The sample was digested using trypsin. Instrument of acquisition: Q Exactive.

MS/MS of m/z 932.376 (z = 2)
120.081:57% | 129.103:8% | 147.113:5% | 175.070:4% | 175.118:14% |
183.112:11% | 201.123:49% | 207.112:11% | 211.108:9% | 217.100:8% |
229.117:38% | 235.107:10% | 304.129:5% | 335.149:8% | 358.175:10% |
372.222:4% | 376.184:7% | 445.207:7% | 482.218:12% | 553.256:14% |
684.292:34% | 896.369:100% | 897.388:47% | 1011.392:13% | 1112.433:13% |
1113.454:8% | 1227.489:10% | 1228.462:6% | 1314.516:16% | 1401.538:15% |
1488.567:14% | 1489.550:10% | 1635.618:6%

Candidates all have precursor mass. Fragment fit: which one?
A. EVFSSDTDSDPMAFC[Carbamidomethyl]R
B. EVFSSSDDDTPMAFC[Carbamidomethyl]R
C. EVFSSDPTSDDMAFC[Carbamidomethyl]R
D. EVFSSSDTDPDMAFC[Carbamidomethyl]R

D

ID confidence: 0.99
Annotated peaks:
- y7, 896.369
- Imm-F, 120.081
- a2, 201.123
- b2, 229.117
- y5, 684.292
- y11, 1314.516
- y12, 1401.538
- y1, 175.118
- y4, 553.256
- y13, 1488.567
- y8, 1011.392
- y9, 1112.433
- y3, 482.218
- internal-FS-28, 207.112
- internal-FS, 235.107
- b3-18, 358.175
- y10, 1227.489
- b2-18, 211.108
- y2, 335.149
- b4-18, 445.207
- b3, 376.184
- y14, 1635.618
- internal-SS, 175.070